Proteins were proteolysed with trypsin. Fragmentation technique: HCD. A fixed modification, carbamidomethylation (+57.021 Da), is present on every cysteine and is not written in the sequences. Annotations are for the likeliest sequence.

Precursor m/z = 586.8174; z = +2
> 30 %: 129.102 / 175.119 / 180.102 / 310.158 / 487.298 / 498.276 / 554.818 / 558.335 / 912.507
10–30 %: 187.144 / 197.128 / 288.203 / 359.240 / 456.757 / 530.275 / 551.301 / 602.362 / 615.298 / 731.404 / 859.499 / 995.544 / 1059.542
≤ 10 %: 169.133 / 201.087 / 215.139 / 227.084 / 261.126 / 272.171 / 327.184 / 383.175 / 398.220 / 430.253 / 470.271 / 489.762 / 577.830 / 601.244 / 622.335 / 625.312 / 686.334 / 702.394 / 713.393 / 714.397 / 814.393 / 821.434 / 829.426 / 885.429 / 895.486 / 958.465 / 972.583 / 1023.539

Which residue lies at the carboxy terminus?
Arginine [R].

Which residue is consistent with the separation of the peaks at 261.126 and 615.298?
It works out to 354.172, which fits lysine (K) with biotinylation (residue mass 354.173).

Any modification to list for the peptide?
Yes. What should be reported: oxidation on M2 and biotinylation on K3.

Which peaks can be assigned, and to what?
  175.12 y1
  288.20 y2
  359.24 y3
  487.30 y4
  558.34 y5
  912.51 y6
  456.76 y6²⁺
  1059.54 y7
  530.28 y7²⁺
  261.13 b2
  615.30 b3
  686.33 b4
  814.39 b5
  885.43 b6
  470.27 y4-NH3
  895.49 y6-NH3
  995.54 y7-CH4SO
  498.28 y7-CH4SO²⁺
  197.13 b2-CH4SO
  551.30 b3-CH4SO
  622.34 b4-CH4SO
  821.43 b6-CH4SO
  554.82 parent-CH4SO²⁺
  625.31 internal K[+226.0776]AQA

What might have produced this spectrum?
IM[+15.9949]K[+226.0776]AQALR - probable